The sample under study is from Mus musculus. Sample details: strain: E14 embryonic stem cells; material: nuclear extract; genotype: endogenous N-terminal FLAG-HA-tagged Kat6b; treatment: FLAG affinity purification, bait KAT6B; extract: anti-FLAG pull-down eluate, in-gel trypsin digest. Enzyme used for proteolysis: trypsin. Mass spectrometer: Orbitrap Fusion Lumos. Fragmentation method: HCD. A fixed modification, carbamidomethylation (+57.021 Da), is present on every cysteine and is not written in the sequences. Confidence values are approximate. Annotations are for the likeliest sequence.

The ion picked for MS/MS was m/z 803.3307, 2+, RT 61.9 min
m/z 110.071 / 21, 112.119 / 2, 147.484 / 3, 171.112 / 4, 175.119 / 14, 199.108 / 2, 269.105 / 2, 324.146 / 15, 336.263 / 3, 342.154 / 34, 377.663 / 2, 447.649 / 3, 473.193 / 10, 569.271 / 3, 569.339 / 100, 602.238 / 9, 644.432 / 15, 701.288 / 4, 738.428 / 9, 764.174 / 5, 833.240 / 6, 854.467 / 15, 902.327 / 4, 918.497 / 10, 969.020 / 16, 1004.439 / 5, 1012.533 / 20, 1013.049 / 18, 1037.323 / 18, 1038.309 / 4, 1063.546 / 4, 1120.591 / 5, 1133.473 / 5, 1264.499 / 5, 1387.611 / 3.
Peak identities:
175.119,y1
569.339,y5
1004.439,y8
1133.473,y9
1264.499,y10
701.288,y11²⁺
342.154,b3
473.193,b4
602.238,b5
1037.323,b8
324.146,b3-H2O
269.105,int HM
110.071,imm H
Top hit: GFHMECCDPPLSR
Reliability: 99%
Other candidates: -
Precursor error: -4.1 ppm
Matched intensity: 60%
Cleavages seen: 6 of 12
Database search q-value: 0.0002
Taxon: Mus musculus
Observed mass: 1604.647 Da
Order not shown by the fragments: G1-F2, C6-D8, P9-S12